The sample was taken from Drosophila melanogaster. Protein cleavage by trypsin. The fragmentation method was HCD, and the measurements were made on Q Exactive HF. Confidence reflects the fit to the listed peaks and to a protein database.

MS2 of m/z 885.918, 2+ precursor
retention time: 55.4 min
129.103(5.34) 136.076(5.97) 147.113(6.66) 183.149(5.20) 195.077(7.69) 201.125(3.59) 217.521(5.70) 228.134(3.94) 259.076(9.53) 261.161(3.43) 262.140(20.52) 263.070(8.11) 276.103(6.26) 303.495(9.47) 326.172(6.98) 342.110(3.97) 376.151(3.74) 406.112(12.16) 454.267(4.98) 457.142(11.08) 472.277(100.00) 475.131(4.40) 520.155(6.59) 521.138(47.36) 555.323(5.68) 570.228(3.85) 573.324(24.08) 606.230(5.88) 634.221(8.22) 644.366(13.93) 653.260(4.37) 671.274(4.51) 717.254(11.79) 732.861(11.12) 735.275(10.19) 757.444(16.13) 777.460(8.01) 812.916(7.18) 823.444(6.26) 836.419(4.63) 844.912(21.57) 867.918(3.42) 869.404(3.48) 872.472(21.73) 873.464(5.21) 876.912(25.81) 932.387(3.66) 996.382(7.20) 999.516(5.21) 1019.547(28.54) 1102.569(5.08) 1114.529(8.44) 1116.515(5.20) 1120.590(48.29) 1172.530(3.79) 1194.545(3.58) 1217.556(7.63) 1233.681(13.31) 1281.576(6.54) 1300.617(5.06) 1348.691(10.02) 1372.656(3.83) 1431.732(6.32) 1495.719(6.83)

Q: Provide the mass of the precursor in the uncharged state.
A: The expression (m/z − 1.00728) × 2 evaluates to 1769.821 Da.

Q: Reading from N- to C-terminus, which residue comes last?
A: K = lysine.

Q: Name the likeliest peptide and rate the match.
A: QM[Oxidation]M[Oxidation]DLTFDLATPIDK
Assignment confidence: 99%

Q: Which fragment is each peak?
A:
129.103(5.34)[y1-H2O] 136.076(5.97)[?] 147.113(6.66)[y1] 183.149(5.20)[?] 195.077(7.69)[?] 201.125(3.59)[?] 217.521(5.70)[?] 228.134(3.94)[?] 259.076(9.53)[b2-NH3] 261.161(3.43)[?] 262.140(20.52)[y2] 263.070(8.11)[internal-M[Oxidation]D] 276.103(6.26)[b2] 303.495(9.47)[?] 326.172(6.98)[internal-PID] 342.110(3.97)[?] 376.151(3.74)[internal-M[Oxidation]DL] 406.112(12.16)[b3-NH3] 454.267(4.98)[y4-H2O] 457.142(11.08)[?] 472.277(100.00)[y4] 475.131(4.40)[?] 520.155(6.59)[b4-H2O] 521.138(47.36)[b4-NH3] 555.323(5.68)[y5-H2O] 570.228(3.85)[?] 573.324(24.08)[y5] 606.230(5.88)[?] 634.221(8.22)[b5-NH3] 644.366(13.93)[y6] 653.260(4.37)[?] 671.274(4.51)[?] 717.254(11.79)[?] 732.861(11.12)[?] 735.275(10.19)[b6-NH3] 757.444(16.13)[y7] 777.460(8.01)[?] 812.916(7.18)[?] 823.444(6.26)[?] 836.419(4.63)[?] 844.912(21.57)[?] 867.918(3.42)[?] 869.404(3.48)[?] 872.472(21.73)[y8] 873.464(5.21)[?] 876.912(25.81)[prec-H2O^2+] 932.387(3.66)[?] 996.382(7.20)[b8-H2O] 999.516(5.21)[?] 1019.547(28.54)[y9] 1102.569(5.08)[y10-H2O] 1114.529(8.44)[?] 1116.515(5.20)[?] 1120.590(48.29)[y10] 1172.530(3.79)[?] 1194.545(3.58)[?] 1217.556(7.63)[?] 1233.681(13.31)[y11] 1281.576(6.54)[?] 1300.617(5.06)[?] 1348.691(10.02)[y12] 1372.656(3.83)[?] 1431.732(6.32)[y13-CH4SO] 1495.719(6.83)[y13]

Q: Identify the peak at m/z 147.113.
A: m/z: 147.113 | Ion: y1 | Description: the last residue (K), charge 1+

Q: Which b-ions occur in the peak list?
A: b2.

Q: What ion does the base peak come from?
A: The ion at m/z 472.277 is y4, corresponding to the last 4 residues (PIDK), charge 1+.